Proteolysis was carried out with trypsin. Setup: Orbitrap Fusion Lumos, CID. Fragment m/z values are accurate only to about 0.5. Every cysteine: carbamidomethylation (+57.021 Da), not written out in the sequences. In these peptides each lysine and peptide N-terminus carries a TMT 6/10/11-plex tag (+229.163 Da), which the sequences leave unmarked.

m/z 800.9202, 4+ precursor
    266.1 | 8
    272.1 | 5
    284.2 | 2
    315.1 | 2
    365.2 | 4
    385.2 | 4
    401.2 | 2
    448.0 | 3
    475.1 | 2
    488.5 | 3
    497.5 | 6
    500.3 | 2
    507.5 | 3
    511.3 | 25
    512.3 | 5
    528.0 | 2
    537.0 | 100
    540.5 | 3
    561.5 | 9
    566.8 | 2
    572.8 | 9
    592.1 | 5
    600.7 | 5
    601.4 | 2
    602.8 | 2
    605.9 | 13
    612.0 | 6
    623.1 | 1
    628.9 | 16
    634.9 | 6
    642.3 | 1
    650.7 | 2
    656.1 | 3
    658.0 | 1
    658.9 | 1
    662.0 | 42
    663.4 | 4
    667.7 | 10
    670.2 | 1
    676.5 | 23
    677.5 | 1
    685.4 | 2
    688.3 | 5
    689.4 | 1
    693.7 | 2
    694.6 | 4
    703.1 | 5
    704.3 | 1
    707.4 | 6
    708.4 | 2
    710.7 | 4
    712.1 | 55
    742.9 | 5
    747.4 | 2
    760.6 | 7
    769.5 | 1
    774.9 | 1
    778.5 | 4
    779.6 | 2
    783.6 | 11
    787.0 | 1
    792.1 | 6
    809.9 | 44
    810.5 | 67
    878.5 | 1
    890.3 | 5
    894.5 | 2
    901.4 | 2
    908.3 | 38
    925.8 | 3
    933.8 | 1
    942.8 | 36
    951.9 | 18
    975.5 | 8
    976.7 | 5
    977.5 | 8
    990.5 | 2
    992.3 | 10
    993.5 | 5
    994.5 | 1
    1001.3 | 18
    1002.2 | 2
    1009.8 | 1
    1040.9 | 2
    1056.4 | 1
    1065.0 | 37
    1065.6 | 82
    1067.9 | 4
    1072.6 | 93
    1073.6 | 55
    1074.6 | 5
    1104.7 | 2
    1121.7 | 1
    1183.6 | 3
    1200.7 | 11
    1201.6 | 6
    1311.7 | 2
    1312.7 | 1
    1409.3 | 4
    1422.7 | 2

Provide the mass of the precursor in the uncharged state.
Result 3199.652 Da; calc: (m/z − 1.00728) × 4.

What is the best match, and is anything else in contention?
NHVDAQVQTEAPVPVSVQPPSQYDIPR
P(correct): 99%

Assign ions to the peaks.
| m/z | ion |
|---|---|
| 272.1 | y2 +PR |
| 385.2 | y3 +I |
| 663.4 | y5 +YD |
| 1072.6 | y9 |
| 537.0 | y9 2+ |
| 1200.7 | y10 +Q |
| 792.1 | y14 2+ |
| 890.3 | y16 2+ +PV |
| 925.8 | y17 2+ +A |
| 894.5 | b6 |
| 448.0 | b6 2+ |
| 497.5 | b7 2+ +V |
| 561.5 | b8 2+ +Q |
| 612.0 | b9 2+ +T |
| 676.5 | b10 2+ +E |
| 712.1 | b11 2+ +A |
| 760.6 | b12 2+ +P |
| 809.9 | b13 2+ +V |
| 908.3 | b15 2+ +PV |
| 951.9 | b16 2+ +S |
| 1001.3 | b17 2+ +V |
| 1065.0 | b18 2+ +Q |
| 1183.6 | y10-NH3 |
| 1073.6 | y9 M+1 |
| 1201.6 | y10 M+1 |

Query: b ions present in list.
b6, b7, b8, b9, b10, b11, b12, b13, b15, b16, b17 and b18.

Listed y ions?
y2, y3, y5, y9, y10, y14, y16 and y17.